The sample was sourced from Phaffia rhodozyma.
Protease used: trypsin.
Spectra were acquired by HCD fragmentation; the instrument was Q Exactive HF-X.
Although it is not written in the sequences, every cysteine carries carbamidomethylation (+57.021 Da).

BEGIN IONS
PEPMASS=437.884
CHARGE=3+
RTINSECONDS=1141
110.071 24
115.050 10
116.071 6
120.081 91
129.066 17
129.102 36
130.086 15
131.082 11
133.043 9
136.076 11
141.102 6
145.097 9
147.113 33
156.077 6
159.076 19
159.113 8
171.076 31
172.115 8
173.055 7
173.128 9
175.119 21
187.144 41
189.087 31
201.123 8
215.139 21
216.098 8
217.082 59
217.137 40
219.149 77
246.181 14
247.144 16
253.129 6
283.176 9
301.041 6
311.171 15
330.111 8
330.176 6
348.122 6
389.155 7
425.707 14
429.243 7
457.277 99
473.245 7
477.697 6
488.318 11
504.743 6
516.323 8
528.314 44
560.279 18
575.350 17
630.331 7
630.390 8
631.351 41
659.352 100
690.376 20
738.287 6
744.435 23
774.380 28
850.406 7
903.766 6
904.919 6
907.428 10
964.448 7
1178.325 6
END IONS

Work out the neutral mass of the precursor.
1310.630 Da = 3 × (m/z − 1.00728).

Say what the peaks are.
120.081 Imm-F | 219.149 a(2)+ | 129.102 y(1)-H2O+ | 147.113 y(1)+ | 690.376 y(5)+ | 575.350 y(4)+ | 247.144 b(2)+ | 130.086 y(1)-NH3+ | 425.707 y(6)++ | 246.181 y(2)+ | 488.318 y(3)+ | 907.428 y(7)+ | 133.043 Imm-C(cam) | 216.098 int TGG | 964.448 y(8)+ | 429.243 int SK(gg)V | 850.406 y(6)+ | 330.176 b(3)-H2O+

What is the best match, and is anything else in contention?
FVTGGCDSK(gg)VK (confidence 99%)
Further peaks fit a co-eluting peptide: TDMAPGGVK, 2+, precursor 438.22. Ions: 217.082 b(2)+ | 348.122 b(3)+ | 457.277 y(5)+ | 528.314 y(6)+ | 659.352 y(7)+ | 774.380 y(8)+